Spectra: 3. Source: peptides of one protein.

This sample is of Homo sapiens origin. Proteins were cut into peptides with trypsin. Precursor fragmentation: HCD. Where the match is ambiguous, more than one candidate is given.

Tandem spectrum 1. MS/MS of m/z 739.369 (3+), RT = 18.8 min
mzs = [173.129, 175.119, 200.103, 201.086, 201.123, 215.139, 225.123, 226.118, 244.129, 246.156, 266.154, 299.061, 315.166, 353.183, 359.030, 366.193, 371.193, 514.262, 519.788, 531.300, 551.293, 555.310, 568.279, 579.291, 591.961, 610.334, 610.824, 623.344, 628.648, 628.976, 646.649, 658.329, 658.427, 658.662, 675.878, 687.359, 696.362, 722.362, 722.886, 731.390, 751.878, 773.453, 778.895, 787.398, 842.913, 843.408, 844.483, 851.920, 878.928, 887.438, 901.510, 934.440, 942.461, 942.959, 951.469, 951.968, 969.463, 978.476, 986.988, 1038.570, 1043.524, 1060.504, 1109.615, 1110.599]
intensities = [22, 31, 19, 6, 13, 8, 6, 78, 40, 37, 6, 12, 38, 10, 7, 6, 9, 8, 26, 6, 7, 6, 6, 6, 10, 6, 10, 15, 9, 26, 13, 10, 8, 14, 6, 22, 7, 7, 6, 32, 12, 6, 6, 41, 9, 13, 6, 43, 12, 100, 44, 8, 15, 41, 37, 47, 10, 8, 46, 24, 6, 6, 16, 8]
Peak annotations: 175.119 y1; 246.156 y2; 531.300 y4; 266.154 y4²⁺; 366.193 y6²⁺; 687.359 y11²⁺; 751.878 y12²⁺; 787.398 y13²⁺; 851.920 y14²⁺; 887.438 y15²⁺; 951.469 y16²⁺; 986.988 y17²⁺; 658.329 y17³⁺; 1043.524 y18²⁺; 244.129 b2; 315.166 b3; 514.262 b5; 843.408 b15²⁺; 842.913 y14-H2O²⁺; 878.928 y15-NH3²⁺; 942.461 y16-H2O²⁺; 942.959 y16-NH3²⁺; 978.476 y17-NH3²⁺; 226.118 b2-H2O; 200.103 internal AQ; 201.086 internal AE; 658.662 y17³⁺ 13C; 951.968 y16²⁺ 13C
Proposed peptide: [Carbamyl]-SLAQAEAEKQKEEAEREAR
ID confidence: firm, 99%

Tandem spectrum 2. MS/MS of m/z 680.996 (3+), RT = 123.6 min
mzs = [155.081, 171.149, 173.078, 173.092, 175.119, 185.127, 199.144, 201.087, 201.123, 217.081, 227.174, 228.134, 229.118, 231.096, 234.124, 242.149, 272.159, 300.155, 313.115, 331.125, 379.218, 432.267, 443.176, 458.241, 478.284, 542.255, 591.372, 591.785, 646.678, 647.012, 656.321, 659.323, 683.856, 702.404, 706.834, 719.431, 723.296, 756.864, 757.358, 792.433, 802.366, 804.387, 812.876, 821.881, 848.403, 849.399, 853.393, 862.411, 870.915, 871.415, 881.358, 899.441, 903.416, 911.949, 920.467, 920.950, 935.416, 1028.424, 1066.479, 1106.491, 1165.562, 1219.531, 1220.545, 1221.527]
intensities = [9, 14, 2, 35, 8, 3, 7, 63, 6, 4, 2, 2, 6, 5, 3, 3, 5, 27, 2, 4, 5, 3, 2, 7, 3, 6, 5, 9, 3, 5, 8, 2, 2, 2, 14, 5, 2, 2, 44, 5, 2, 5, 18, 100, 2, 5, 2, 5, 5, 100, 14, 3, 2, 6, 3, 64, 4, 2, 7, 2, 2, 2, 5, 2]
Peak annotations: 175.119 y1; 432.267 y3; 542.255 y8²⁺; 591.785 y9²⁺; 706.834 y11²⁺; 757.358 y12²⁺; 821.881 y13²⁺; 871.415 y14²⁺; 920.950 y15²⁺; 201.087 b2; 300.155 b3; 802.366 y6-NH3; 903.416 y7-NH3; 1066.479 y8-NH3; 812.876 y13-H2O²⁺; 862.411 y14-H2O²⁺; 911.949 y15-H2O²⁺; 173.092 a2; 272.159 a3; 171.149 internal VV-CO; 199.144 internal VV; 201.123 internal EV-CO; 229.118 internal EV; 231.096 internal ET
Proposed peptide: AEVVETTQ[Deamidated]VYTEEETRR
ID confidence: firm, 99%

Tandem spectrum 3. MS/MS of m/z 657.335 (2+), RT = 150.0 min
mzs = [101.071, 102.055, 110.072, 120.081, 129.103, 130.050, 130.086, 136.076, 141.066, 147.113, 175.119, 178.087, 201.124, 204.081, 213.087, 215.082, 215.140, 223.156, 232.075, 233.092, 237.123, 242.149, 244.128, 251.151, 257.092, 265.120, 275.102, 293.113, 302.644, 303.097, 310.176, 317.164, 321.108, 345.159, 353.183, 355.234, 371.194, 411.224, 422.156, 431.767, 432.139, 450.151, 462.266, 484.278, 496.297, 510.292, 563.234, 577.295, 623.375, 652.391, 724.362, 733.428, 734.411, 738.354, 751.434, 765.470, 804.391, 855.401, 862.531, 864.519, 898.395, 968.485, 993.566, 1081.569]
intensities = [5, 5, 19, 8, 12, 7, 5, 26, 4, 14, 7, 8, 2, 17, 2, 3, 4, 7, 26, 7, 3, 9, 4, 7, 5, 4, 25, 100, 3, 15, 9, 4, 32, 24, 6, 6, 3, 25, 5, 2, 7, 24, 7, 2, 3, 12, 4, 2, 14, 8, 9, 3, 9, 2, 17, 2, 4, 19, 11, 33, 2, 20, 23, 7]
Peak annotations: 147.113 y1; 310.176 y2; 411.224 y3; 510.292 y4; 623.375 y5; 751.434 y6; 864.519 y7; 993.566 y8; 321.108 b2; 450.151 b3; 563.234 b4; 129.103 y1-H2O; 130.086 y1-NH3; 733.428 y6-H2O; 734.411 y6-NH3; 303.097 b2-H2O; 432.139 b3-H2O; 130.050 a1; 293.113 a2; 422.156 a3; 201.124 internal VT; 237.123 internal TY-CO; 242.149 internal LQ; 265.120 internal TY; 353.183 internal ELQ-H2O; 355.234 internal LQL; 371.194 internal ELQ; 484.278 internal ELQL; 101.071 Imm-Q; 102.055 Imm-E; 136.076 Imm-Y
Proposed peptide: [Acetyl]-DYELQLVTYK
ID confidence: firm, 99%

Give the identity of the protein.
Plectin (PLEC, Q15149).